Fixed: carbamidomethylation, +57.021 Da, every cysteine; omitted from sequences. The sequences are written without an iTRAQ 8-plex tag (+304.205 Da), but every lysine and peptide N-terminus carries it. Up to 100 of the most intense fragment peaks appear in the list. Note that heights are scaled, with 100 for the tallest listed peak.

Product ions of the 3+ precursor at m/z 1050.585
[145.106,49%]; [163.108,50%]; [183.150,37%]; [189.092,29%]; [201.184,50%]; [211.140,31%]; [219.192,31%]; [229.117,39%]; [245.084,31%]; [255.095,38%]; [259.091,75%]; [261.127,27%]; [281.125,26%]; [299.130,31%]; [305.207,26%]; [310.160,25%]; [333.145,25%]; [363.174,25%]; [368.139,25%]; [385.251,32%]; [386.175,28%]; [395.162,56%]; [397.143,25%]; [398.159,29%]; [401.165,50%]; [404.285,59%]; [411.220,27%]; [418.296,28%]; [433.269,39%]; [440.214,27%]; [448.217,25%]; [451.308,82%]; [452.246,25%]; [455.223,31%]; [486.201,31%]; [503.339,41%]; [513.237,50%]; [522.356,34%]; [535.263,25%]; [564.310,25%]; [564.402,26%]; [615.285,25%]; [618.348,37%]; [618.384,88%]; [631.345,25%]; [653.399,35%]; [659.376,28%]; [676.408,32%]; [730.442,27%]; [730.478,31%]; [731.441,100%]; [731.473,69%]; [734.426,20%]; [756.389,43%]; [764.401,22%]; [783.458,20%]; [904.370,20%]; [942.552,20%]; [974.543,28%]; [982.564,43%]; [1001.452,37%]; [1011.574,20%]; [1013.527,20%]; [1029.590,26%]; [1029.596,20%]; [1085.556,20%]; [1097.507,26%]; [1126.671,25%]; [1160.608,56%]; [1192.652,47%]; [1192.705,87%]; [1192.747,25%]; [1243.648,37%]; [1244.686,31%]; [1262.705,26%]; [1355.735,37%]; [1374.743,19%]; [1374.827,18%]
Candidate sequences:
#1 VVDIPNSMTILDELLPISIEMAK (99%)
Modifications: only the fixed ones
Molecular formula: C127[13C]14H241N31[15N]2O42S2
Monoisotopic mass: 3148.7589 Da
Backbone bonds with an ion: 13 of 22
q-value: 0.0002
Order not fixed by the main ion series: P5-N6, T9-I10, L11-L15, P16-I17, S18-E20
Peak assignments: 451.308 = y(1), 522.356 = y(2), 653.399 = y(3), 982.564 = y(6), 1192.705 = y(8), 404.285 = b(1), 503.339 = b(2), 618.384 = b(3), 731.473 = b(4), 942.552 = b(6), 1029.590 = b(7), 1160.608 = b(8), 1374.743 = b(10), 764.401 = y(4)-H2O, 1011.574 = b(7)-H2O, 1243.648 = b(9)-H2O, 1244.686 = b(9)-NH3, 281.125 = internal-PNS-H2O, 299.130 = internal-PNS, 440.214 = internal-DIPN

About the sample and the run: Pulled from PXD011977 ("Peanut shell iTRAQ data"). Species: Arachis hypogaea. Sample conditions: run type: fraction series; material: shell; extract: high-pH reversed-phase peptide fraction; itraq channels: mixed treatment conditions. The peptides result from digestion with trypsin. Measurements were performed with TripleTOF 5600 as the instrument.